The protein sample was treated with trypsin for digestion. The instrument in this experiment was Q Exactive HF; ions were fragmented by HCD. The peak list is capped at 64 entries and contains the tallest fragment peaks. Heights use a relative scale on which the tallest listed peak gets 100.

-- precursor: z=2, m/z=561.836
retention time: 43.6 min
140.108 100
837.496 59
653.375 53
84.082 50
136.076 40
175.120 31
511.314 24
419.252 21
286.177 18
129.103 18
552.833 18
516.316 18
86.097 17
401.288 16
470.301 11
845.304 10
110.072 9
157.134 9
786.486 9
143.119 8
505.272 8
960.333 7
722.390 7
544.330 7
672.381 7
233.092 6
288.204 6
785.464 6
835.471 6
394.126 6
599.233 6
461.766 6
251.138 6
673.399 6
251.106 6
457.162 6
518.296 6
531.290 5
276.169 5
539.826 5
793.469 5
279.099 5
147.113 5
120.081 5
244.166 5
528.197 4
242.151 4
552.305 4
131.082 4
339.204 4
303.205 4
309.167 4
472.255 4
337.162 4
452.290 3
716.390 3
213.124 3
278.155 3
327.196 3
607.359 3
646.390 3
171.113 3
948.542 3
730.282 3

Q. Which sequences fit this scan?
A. TK[Propionyl]K[Propionyl]HDLLR
Match probability: 0.90

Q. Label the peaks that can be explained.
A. 837.496 y6; 653.375 y5; 175.120 y1; 511.314 y7++; 419.252 y6++; 286.177 b2; 552.833 p-H2O++; 516.316 y4; 86.097 immonium L/I; 401.288 y3; 470.301 b3; 110.072 immonium H; 722.390 b5; 288.204 y2; 835.471 b6; 452.290 b3-H2O; 607.359 b4

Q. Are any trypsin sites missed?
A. Missed cleavages: none.

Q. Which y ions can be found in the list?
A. y1, y2, y3, y4, y5, y6 and y7.

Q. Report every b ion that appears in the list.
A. b2, b3, b4, b5 and b6.